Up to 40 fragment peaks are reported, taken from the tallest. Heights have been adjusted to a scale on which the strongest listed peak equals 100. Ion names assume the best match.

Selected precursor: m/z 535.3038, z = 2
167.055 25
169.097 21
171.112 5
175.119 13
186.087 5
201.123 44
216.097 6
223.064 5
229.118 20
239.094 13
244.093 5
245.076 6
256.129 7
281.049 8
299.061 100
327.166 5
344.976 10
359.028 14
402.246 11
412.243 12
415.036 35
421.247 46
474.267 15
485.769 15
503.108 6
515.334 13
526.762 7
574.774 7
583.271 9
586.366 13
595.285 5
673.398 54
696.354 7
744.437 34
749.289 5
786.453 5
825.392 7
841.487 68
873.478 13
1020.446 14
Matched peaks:
mz,ion
175.119,y1 +R
402.246,y3 +VQ
515.334,y4 +I
586.366,y5 +A
673.398,y6 +S
744.437,y7 +A
841.487,y8 +P
421.247,y8++
485.769,y9++ +E
229.118,b2 +VE
412.243,y8-H2O++
201.123,a2
169.097,PA internal
256.129,PAS internal
327.166,PASA internal
Peptide: VEPASAIVQR, probability 99%
Mass error: +0.3 ppm; Matched intensity: 52%; Backbone bonds with an ion: 8 of 9; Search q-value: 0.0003; Order not shown by the fragments: V8-Q9

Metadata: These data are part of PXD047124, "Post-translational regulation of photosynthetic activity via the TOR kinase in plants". Sample source (organism): Nicotiana benthamiana. Experimental condition: material: leaf; treatment: biotin labelling; time: 2 h; extract: streptavidin enrichment of biotinylated proteins. The digest was prepared with trypsin. Instrument = Q Exactive; fragmentation = HCD.